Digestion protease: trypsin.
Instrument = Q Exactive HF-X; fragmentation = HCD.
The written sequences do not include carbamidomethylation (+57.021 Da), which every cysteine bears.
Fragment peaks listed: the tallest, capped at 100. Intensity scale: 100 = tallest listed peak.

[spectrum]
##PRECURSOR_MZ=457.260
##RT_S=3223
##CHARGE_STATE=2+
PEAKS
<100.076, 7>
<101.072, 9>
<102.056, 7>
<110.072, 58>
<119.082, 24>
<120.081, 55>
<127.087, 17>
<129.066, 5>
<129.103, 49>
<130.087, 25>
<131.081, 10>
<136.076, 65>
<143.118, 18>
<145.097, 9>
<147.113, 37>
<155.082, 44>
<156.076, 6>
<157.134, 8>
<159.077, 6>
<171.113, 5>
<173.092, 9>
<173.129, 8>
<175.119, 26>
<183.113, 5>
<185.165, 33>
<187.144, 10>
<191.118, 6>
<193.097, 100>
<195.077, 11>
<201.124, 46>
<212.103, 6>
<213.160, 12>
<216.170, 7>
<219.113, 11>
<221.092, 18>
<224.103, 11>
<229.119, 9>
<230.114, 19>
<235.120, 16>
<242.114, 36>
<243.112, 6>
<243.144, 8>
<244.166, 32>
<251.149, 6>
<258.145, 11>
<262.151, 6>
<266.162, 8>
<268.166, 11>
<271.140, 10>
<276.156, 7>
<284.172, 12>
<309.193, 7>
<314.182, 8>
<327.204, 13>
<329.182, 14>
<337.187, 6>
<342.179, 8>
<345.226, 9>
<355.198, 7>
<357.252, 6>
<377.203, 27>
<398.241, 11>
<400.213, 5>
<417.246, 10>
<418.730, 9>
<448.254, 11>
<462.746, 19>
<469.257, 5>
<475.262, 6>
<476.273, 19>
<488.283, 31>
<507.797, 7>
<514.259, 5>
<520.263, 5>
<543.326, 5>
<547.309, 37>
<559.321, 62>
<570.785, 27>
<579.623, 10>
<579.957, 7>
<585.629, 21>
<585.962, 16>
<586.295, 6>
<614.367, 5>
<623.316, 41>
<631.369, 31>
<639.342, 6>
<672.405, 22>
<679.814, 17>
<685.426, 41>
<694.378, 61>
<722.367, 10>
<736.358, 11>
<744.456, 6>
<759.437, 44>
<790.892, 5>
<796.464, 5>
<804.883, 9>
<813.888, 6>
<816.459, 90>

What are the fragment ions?
y1: 175.12
y3: 417.25
y4: 488.28
y5: 559.32
y6: 672.41
y7: 759.44
y8: 816.46
b2: 155.08
b3: 242.11
b4: 355.20
b3-H2O: 224.10
b4-H2O: 337.19
a2: 127.09
a4: 327.20
p-H2O++: 448.25
internal GSL: 258.15
internal GSLA: 329.18
imm E: 102.06

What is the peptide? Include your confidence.
1. PGSLAALER | 0.99